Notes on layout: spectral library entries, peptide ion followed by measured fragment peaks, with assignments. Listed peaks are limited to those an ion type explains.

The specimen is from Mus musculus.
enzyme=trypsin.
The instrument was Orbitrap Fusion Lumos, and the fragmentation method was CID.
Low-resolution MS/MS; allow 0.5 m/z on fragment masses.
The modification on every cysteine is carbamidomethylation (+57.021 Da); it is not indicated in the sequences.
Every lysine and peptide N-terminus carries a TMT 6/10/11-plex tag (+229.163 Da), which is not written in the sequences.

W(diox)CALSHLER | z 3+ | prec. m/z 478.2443
175.11 <13%> y1
277.69 <34%> y4++
321.22 <32%> y5++
340.27 <10%> b3++
377.77 <6%> y6++
417.23 <53%> y3
418.26 <10%> y3 isotope
440.25 <16%> b5++
448.12 <8%> b1
472.30 <56%> parent-H2O+++
499.76 <18%> b6-H2O++
508.86 <29%> b6++
554.33 <46%> y4
555.32 <12%> y4 isotope
565.38 <9%> b7++
608.30 <27%> b2
623.34 <15%> y5-H2O
629.90 <26%> b8++
641.33 <100%> y5
642.30 <22%> y5 isotope
679.28 <76%> b3
680.29 <20%> b3 isotope
754.34 <11%> y6
792.38 <27%> b4
793.34 <7%> b4 isotope
879.37 <19%> b5
880.40 <6%> b5 isotope
Conf.: fairly confident, 90%

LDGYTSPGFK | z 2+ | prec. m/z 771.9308
343.28 <15%> b1
376.27 <67%> y1
458.24 <78%> b2
677.40 <100%> y4
763.01 <21%> parent-H2O++
764.36 <19%> y5
848.46 <40%> b6-H2O or y6-NH3
865.50 <24%> y6
866.42 <44%> b6
1085.57 <79%> y8
1086.56 <21%> y8 isotope
1167.61 <15%> b9
1200.62 <32%> y9
Conf.: confident, 99%

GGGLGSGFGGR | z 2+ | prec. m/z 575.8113
272.20 <14%> y3-NH3
486.29 <14%> a4
514.35 <27%> b4
566.80 <100%> parent-H2O++
637.41 <17%> y7
658.38 <17%> b6
715.48 <36%> b7
862.50 <39%> b8
919.51 <21%> b9
976.54 <25%> b10
Conf.: confident, 99%